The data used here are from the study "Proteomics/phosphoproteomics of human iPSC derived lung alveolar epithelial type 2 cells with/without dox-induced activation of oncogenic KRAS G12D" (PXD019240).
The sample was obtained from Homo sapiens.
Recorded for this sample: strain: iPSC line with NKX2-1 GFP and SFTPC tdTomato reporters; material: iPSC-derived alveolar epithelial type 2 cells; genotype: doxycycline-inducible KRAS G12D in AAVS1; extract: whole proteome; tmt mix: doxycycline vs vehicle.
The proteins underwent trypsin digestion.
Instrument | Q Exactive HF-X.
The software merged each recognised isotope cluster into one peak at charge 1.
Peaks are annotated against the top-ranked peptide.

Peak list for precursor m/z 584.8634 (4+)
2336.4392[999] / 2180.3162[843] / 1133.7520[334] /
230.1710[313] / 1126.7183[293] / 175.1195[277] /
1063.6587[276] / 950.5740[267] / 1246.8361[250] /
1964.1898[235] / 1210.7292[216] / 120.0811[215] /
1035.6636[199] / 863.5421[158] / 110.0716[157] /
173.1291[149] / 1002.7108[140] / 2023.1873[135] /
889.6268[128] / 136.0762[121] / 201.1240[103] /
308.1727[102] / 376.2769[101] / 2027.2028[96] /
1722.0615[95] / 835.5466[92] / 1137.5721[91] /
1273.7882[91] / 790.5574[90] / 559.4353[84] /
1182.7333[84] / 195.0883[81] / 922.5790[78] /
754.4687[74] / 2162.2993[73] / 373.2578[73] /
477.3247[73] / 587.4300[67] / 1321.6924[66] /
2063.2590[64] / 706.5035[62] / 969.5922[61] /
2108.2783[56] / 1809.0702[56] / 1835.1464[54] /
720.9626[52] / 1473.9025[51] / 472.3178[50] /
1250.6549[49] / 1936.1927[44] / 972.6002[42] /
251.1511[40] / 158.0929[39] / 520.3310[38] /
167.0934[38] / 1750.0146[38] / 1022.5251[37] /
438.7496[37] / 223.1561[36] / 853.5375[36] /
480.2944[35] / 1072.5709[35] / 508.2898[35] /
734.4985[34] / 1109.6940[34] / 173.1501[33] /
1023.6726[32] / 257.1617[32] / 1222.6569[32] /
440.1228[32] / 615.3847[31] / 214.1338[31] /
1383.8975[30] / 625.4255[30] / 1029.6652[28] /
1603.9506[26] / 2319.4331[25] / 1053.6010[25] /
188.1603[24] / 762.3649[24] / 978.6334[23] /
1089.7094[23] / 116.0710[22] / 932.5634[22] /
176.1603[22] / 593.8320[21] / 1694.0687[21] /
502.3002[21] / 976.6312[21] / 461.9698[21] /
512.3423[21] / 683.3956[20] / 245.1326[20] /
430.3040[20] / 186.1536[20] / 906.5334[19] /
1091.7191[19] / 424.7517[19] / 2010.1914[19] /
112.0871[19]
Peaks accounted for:
175.1195	y1
373.2578	y3
502.3002	y4
615.3847	y5
1029.6652	y7
1126.7183	y8
1273.7882	y9
1473.9025	y11
1750.0146	y13
587.4300	b1
734.4985	b2
863.5421	b3
950.5740	b4
1063.6587	b5
1210.7292	b6
1722.0615	b9
1835.1464	b10
1964.1898	b11
2063.2590	b12
158.0929	y1-NH3
257.1617	y2-NH3
1109.6940	y8-NH3
932.5634	b4-H2O
559.4353	a1
706.5035	a2
835.5466	a3
922.5790	a4
1035.6636	a5
1182.7333	a6
1694.0687	a9
1936.1927	a11
2336.4392	prec
512.3423	int. PGK[TMT6plex]
625.4255	int. PGK[TMT6plex]L
754.4687	int. PGK[TMT6plex]LE
853.5375	int. PGK[TMT6plex]LEV
112.0871	R-NH3 immonium
120.0811	F immonium
230.1710	tag ion
Putative peptide: [TMT6plex]-K[TMT6plex]FESLFPGK[TMT6plex]LEVVR
Assignment confidence: 99%
Modified residues: a TMT 6/10/11-plex tag on the N-terminus, a TMT 6/10/11-plex tag on K1 and a TMT 6/10/11-plex tag on K9; Precursor mass error: +0.4 ppm; Share of listed intensity explained: 52%; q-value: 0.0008; Protein: Protein flightless-1 homolog (FLII, Q13045); Organism: Homo sapiens; Order not shown by the fragments: G8-K9